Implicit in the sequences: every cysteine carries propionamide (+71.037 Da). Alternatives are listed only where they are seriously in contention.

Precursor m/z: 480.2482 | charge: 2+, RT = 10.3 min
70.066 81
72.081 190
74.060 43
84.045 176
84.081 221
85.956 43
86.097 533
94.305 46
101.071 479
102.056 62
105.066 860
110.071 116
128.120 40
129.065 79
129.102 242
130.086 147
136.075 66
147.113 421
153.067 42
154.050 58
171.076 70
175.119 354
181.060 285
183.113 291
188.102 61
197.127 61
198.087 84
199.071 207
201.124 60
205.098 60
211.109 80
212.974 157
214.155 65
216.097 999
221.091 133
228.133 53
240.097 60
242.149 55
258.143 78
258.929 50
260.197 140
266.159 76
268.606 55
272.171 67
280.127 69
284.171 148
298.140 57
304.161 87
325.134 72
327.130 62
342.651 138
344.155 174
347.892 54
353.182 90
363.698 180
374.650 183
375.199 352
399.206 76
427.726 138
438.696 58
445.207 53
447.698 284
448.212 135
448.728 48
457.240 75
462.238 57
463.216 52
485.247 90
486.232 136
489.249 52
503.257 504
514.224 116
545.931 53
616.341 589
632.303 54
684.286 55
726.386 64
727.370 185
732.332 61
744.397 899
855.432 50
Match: SQQLQAER (confidence 99%)
PTMs: none | Formula: C38H66N14O15 | Calculated mass: 958.4832 Da | Precursor mass error: -1.4 ppm | From protein: Myosin-11 (MYH11, A0A3Q1LWN6) | Species: Bos taurus | Stretches of unproven order: S1-Q2
Matched peaks:
175.119  y1
304.161  y2
375.199  y3
503.257  y4
616.341  y5
744.397  y6
216.097  b2
344.155  b3
457.240  b4
485.247  y4-H2O
486.232  y4-NH3
726.386  y6-H2O
727.370  y6-NH3
363.698  y6-H2O++
855.432  y7-NH3
427.726  y7-H2O++
198.087  b2-H2O
199.071  b2-NH3
327.130  b3-NH3
188.102  a2
214.155  internal QL-CO
242.149  internal QL
84.045  imm(E-H2O)
86.097  imm(L/I)
101.071  imm(Q)
102.056  imm(E)

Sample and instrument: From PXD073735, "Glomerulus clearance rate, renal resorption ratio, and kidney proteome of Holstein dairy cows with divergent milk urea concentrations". organism=Bos taurus. Recorded for this sample: strain: German Holstein; material: kidney cortex and medulla; medium: total mixed ration, 15% crude protein. Enzyme used for proteolysis: trypsin. Tandem mass spectra were obtained on Q Exactive HF.